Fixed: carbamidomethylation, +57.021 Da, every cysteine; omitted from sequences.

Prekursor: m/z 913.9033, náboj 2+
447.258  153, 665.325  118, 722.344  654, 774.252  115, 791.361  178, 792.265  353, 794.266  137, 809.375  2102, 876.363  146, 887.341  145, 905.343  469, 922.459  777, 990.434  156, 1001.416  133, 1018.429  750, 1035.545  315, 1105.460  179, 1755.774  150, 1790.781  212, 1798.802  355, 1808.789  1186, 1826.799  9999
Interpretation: unknown
Precursor neutral mass: 1825.792 Da

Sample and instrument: The sample derives from Homo sapiens. Peptides were generated by digestion with trypsin. Instrument and fragmentation method: timsTOF Pro, CID.